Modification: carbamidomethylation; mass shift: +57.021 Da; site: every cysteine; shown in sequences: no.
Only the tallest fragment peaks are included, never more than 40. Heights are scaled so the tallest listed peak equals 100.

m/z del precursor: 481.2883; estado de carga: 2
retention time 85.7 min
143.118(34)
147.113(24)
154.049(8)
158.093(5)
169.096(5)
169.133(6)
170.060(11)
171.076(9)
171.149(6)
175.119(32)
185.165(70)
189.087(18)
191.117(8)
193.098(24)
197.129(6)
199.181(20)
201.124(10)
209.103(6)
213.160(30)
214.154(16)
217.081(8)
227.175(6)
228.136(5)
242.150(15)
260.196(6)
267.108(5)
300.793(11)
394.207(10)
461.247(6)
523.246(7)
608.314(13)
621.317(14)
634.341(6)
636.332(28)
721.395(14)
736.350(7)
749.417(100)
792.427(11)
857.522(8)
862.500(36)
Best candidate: VLLLEAGPK and a sodium ion in place of a proton (+21.982 Da), position not fixed by the fragments - 0.90
From protein: Choline dehydrogenase, mitochondrial (Chdh, Q6UPE0)
Location: 72-80
Protein's organism: Rattus norvegicus
Observed mass: 960.562 Da
Ion assignments:
147.113  y1
185.165  a2
199.181  internal LL-CO
213.160  b2
227.175  internal LL
523.246  y5
636.332  y6
749.417  y7
862.500  y8

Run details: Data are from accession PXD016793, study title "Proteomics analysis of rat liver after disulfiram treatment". Sample from Rattus norvegicus. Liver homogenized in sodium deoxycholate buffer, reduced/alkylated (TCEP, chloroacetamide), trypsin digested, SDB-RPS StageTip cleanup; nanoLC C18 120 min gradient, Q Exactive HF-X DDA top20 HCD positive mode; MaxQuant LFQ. Sample details: strain: Sprague-Dawley; material: liver; treatment: none (standard diet alone); dose: 0 mg/kg body weight; medium: standard diet; time: 12 weeks. Proteins were proteolysed with trypsin. Frag. method: HCD.